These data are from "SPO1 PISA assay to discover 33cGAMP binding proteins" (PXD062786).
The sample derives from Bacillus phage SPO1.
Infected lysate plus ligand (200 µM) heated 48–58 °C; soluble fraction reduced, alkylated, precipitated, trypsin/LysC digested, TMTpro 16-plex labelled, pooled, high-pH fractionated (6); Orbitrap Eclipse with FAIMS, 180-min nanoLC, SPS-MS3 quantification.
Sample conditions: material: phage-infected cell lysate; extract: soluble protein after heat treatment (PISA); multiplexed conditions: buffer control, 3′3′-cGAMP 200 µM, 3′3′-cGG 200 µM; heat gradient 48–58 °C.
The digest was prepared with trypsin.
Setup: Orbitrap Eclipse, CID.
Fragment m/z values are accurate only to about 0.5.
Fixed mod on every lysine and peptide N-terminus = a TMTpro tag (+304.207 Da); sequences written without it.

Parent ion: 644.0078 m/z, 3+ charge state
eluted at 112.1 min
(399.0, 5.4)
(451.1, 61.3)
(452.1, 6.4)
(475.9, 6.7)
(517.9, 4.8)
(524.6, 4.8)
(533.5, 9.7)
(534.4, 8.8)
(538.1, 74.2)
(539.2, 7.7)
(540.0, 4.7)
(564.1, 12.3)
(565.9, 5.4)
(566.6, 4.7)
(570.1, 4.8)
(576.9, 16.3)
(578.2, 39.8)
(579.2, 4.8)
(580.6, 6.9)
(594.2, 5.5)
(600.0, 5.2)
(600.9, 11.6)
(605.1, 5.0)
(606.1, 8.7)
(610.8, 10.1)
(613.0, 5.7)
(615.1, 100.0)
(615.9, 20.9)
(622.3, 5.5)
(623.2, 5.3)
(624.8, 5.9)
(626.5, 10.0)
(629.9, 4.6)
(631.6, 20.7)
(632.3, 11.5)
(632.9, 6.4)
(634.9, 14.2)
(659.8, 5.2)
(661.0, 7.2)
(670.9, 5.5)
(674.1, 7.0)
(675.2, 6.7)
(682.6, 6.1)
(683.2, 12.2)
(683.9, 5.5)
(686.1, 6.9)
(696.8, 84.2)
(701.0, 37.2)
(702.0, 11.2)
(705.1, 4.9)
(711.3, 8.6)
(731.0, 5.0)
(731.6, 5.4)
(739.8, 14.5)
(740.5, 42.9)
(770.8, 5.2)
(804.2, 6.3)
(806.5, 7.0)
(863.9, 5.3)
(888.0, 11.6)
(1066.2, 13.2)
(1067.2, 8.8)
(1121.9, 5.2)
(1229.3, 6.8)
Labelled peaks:
y1: 451.1
y2: 538.1
y3: 701.0
y6++: 564.1
b5: 804.2
b7: 1066.2
b7++: 533.5
b8: 1229.3
b8++: 615.1
b9++: 696.8
b10++: 740.5
y3-H2O: 683.2
b8-H2O++: 606.1
y1 13C: 452.1
y2 13C: 539.2
y3 13C: 702.0
b7 13C: 1067.2
Assignment: LTGEVM[+15.9949]DYYSK
Confidence: secure, 99%
Modified residues: oxidation on M6; Precursor mass error: -1.8 ppm; Explained intensity: 56%; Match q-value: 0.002; Observed mass: 1929.002 Da; Peptide ends: one end was not made by the enzyme; Order not shown by the fragments: L1-V5, M6-D7